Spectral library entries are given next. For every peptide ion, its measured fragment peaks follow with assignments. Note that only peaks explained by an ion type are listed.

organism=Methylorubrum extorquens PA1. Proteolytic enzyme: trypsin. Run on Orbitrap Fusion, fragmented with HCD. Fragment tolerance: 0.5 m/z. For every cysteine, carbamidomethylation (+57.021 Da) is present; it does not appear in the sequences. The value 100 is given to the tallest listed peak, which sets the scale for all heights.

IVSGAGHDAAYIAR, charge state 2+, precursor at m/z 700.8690
185.18 31 a2 / 213.19 13 b2 / 246.27 11 y2 / 357.28 7 b4 / 440.33 7 b10^2+ /
505.57 7 y4-17 / 522.54 11 y4 / 551.44 20 y11^2+ / 593.53 9 y5 / 595.03 100 y12^2+ /
644.43 32 y13^2+ / 664.48 24 y6 / 691.58 34 p-18^2+ / 779.58 25 y7 / 916.66 13 y8 /
973.67 12 y9 / 1188.78 24 y12
Confidence: 0.99

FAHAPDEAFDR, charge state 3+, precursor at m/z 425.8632
120.07 100 Imm-F / 175.07 70 y1 / 201.16 9 b2-18 / 290.24 28 y2 / 320.19 15 b6^2+ /
356.30 42 b3 / 357.20 11 b3 iso1 / 437.35 73 y3 / 508.37 27 y4 / 509.38 10 y4 iso1 /
639.43 28 b6 / 640.52 11 b6 iso1
Confidence: 0.99

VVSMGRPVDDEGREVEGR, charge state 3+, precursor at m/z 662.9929
171.14 11 a2 / 175.24 9 y1 / 232.21 53 y2 / 402.04 83 y7^2+ / 466.32 100 y8^2+ /
524.03 72 y9^2+ / 630.22 17 b6 or y17^3+ / 679.71 7 y12^2+ / 700.29 16 b13^2+ / 878.72 56 b16^2+ /
895.34 37 y16^2+ / 914.57 7 y8-17 / 941.62 25 b9 / 942.65 14 b9 iso1
Confidence: 0.99

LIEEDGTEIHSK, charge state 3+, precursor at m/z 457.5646
129.16 12 y1-18 / 147.10 5 y1 / 199.18 100 a2 / 227.06 17 b2 / 234.13 27 y2 /
338.25 4 b3-18 / 353.26 10 y3-18 / 356.14 9 b3 / 357.82 4 y6^2+ / 371.23 31 y3 /
372.31 5 y3 iso1 / 386.32 13 y7^2+ / 443.95 10 y8^2+ / 484.37 20 y4 / 499.43 9 y9-18^2+ /
572.80 7 y10^2+ / 595.36 6 y5-18 / 613.46 17 y5 / 614.52 7 y5 iso1 / 714.55 6 y6 /
771.50 6 y7 / 772.56 4 y7 iso1 / 886.59 12 y8
Confidence: 0.99

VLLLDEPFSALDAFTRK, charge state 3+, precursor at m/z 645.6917
120.06 4 Imm-F / 185.16 66 a2 / 213.17 100 b2 / 326.24 18 b3 / 342.32 13 b6^2+ /
618.22 9 y11-18^2+ or y11-17^2+ / 622.50 9 y5 / 627.04 56 y11^2+ / 682.48 17 y12-18^2+ / 691.49 21 y12^2+ /
737.47 12 y6 / 749.09 82 y13^2+ / 805.67 50 y14^2+ / 850.55 7 y7 / 862.25 64 y15^2+ /
918.97 9 y16^2+ / 921.73 6 y8 / 1155.73 3 y10 / 1252.96 10 y11 / 1253.92 6 y11 iso1
Confidence: 0.99